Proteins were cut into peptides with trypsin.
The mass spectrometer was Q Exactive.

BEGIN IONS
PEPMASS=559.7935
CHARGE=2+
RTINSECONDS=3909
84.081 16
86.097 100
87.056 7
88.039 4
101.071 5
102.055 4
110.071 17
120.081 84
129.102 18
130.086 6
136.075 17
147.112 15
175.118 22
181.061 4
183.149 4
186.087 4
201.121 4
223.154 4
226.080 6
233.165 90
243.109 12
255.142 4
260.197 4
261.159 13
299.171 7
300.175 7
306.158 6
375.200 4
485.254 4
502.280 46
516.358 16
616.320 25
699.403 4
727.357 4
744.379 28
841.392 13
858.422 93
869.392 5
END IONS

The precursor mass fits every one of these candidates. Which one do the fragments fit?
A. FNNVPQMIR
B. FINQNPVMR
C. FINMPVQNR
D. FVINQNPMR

(B)
Totals of matched b and y ions: 1 for A, 8 for B, 5 for C and 2 for D.

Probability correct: 99%
Fragment matches: immonium L/I 86.097; immonium N 87.056; immonium Q 101.071; immonium F 120.081; y1 175.118; a2 233.165; NQ internal 243.109; b2 261.159; y2 306.158; b3 375.200; b4-H2O 485.254; y4 502.280; y5 616.320; y6-NH3 727.357; y6 744.379; y7-NH3 841.392; y7 858.422